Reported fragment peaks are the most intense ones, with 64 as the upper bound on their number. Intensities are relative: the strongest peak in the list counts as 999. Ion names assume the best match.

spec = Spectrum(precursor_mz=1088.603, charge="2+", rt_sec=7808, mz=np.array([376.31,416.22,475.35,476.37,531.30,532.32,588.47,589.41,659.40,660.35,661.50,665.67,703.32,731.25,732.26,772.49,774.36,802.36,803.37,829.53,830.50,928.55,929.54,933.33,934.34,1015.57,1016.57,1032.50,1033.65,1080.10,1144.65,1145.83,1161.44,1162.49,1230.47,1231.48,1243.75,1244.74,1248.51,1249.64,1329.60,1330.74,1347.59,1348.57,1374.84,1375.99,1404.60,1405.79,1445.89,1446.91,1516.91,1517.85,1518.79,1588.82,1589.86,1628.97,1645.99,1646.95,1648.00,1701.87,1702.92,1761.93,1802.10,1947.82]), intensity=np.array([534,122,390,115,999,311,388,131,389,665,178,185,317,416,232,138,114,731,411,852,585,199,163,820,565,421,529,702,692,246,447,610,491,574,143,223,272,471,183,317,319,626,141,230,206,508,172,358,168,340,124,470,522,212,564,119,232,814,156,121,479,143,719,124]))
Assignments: [(376.31, "y1"), (416.22, "b2"), (475.35, "y2"), (476.37, "y2 iso1"), (531.30, "b3"), (532.32, "b3 iso1"), (588.47, "y3"), (589.41, "y3 iso1"), (659.40, "y4"), (660.35, "b4"), (661.50, "b4 iso1"), (731.25, "b5"), (732.26, "b5 iso1"), (772.49, "y5"), (774.36, "a6"), (802.36, "b6"), (803.37, "b6 iso1"), (829.53, "y6"), (830.50, "y6 iso1"), (928.55, "y7"), (933.33, "b7"), (934.34, "b7 iso1"), (1015.57, "y8"), (1032.50, "b8"), (1144.65, "y9"), (1161.44, "b9"), (1230.47, "b10-H2O"), (1243.75, "y10"), (1248.51, "b10"), (1329.60, "b11-H2O"), (1347.59, "b11"), (1374.84, "y11"), (1404.60, "b12"), (1445.89, "y12"), (1516.91, "y13"), (1517.85, "b13"), (1518.79, "b13 iso1"), (1588.82, "b14"), (1628.97, "y14-NH3"), (1645.99, "y14"), (1701.87, "b15")]
Assignment: [TMT6plex]-GEDEAAMVESVGLALVK[TMT6plex]
Estimated probability: 99%
Close rivals: none in contention
Chemical formula: C89[13C]8H164N20[15N]2O31S; Monoisotopic mass: 2175.1863 Da; Share of listed intensity explained: 61%; Backbone bonds with an ion: 15 of 16; From protein: Bifunctional UDP-N-acetylglucosamine 2-epimerase/N-acetylmannosamine kinase (Gne, Q91WG8); Protein positions: 78-94; Protein's organism: Mus musculus; Observed mass: 2175.191 Da

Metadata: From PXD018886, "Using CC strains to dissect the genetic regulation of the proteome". The sample was taken from Mus musculus. The sample: material: liver; strain: Collaborative Cross inbred strains (mixed); mixed: 10 Collaborative Cross mice of both sexes plus pooled reference channel. The peptides come from proteins digested with trypsin. The instrument was Orbitrap Fusion Lumos, and the fragmentation method was CID. Fragment masses are of low resolution, good to about 0.5 m/z.